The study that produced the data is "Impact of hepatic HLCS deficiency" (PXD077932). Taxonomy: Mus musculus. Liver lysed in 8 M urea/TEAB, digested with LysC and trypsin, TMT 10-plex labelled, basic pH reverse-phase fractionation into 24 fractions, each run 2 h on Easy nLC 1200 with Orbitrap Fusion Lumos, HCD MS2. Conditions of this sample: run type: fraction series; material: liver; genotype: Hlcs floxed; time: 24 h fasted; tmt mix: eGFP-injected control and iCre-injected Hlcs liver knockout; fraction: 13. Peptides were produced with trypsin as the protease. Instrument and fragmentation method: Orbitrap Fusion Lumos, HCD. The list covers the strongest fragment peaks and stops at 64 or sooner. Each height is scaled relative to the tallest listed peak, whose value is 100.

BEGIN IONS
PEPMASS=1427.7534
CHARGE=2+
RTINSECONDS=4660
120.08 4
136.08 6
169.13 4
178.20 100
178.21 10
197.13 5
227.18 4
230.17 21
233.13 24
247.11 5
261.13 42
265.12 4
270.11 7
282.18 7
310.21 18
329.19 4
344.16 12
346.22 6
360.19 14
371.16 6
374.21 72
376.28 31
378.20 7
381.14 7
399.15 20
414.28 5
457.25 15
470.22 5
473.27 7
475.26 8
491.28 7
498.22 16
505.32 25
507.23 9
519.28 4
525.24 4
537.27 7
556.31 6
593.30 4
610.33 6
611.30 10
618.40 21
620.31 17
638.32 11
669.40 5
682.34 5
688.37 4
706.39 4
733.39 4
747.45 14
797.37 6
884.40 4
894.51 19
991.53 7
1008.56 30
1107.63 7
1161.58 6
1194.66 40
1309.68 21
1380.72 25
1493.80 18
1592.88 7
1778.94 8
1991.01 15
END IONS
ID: M[Oxidation]LIYTILPDGEVIADSVNFEIEK[TMT6plex]
Chance of being right: 99%
PTMs: oxidation on M1 and a TMT 6/10/11-plex tag on K23 | Elemental formula: C127[13C]4H209N26[15N]O41S | Theoretical neutral mass: 2853.4925 Da | Intensity explained: 72% | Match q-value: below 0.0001 | Neutral mass: 2853.492 Da
Ion assignments: 120.08 imm(F), 136.08 imm(Y), 197.13 b2-CH4SO, 227.18 int. LI, 230.17 intact tag, 233.13 a2, 247.11 int. YT-H2O, 261.13 b2, 265.12 int. YT, 270.11 int. PDG, 310.21 b3-CH4SO, 346.22 a3, 360.19 int. IYT-H2O, 374.21 b3, 376.28 y1, 378.20 int. IYT, 399.15 int. PDGE, 473.27 b4-CH4SO, 491.28 int. LIYT, 498.22 int. PDGEV, 505.32 y2, 537.27 b4, 610.33 a5, 611.30 int. PDGEVI, 618.40 y3, 620.31 b5-H2O, 638.32 b5, 733.39 b6-H2O, 747.45 y4, 894.51 y5, 991.53 y6-NH3, 1008.56 y6, 1107.63 y7, 1194.66 y8, 1309.68 y9, 1380.72 y10, 1493.80 y11, 1592.88 y12, 1778.94 y14, 1991.01 y16